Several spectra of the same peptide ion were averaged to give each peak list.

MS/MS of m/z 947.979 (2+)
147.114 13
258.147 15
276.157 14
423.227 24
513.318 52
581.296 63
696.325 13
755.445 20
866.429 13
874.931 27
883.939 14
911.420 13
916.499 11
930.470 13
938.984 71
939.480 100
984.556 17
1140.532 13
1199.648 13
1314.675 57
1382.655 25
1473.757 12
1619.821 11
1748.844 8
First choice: RLKDLETQSQDGTFEK - almost certain, 99%
Elemental formula: C80H131N23O30
Calculated mass: 1893.9432 Da
Explained intensity: 90%
Cleavages seen: 8 of 15
Fragment matches:
- 147.114: y(1)+
- 258.147: y(2)-H2O+
- 276.157: y(2)+
- 423.227: y(3)+
- 513.318: b(4)+
- 581.296: y(5)+
- 696.325: y(6)+
- 755.445: b(6)+
- 874.931: b(15)++
- 911.420: y(8)+
- 938.984: prec-H2O++
- 939.480: prec-NH3++
- 984.556: b(8)+
- 1140.532: y(10)+
- 1199.648: b(10)+
- 1314.675: b(11)+
- 1382.655: y(12)+
- 1619.821: b(14)+
- 1748.844: b(15)+

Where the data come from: Sample origin: Escherichia coli. Fragmentation | HCD.